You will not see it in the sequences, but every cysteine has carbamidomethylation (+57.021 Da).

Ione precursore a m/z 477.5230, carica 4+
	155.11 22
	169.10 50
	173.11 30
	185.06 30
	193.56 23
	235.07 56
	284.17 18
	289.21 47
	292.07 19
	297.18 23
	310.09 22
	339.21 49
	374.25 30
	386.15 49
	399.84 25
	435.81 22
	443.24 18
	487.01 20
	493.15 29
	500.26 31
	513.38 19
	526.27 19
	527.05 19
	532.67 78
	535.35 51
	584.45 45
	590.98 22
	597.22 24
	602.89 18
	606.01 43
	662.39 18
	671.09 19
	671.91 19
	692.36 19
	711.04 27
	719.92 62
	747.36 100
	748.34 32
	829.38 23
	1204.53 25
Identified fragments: 185.06 y1; 235.07 b4 2+; 284.17 y2; 374.25 y6 2+; 535.35 y4; 590.98 y15 3+; 602.89 y10 2+; 662.39 y11-H2O 2+; 671.09 y11 2+; 711.04 y12-H2O 2+; 719.92 y12 2+; 747.36 y6; 748.34 y6 iso1; 1204.53 y10
Best match: K(+8)PVK(+8)PHSSFK(+8)PDNHVR(+10) (99%)
Mods: a heavy SILAC label on K1, a heavy SILAC label on K4, a heavy SILAC label on K10 and a heavy SILAC label on R16; Monoisotopic mass: 1906.0627 Da; Intensity explained: 39%; Bonds covered: 8 of 15; Source protein: Protein PRRC2C (PRRC2C, Q9Y520); Organism: Homo sapiens; Precursor neutral mass: 1906.063 Da; Residues whose order the peaks leave open: P2-K4, S7-K10, P11-D12, N13-H14

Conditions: The sample under study is from Homo sapiens. The instrument used was Orbitrap Fusion. The fragment scans are low resolution (about ±0.5 m/z).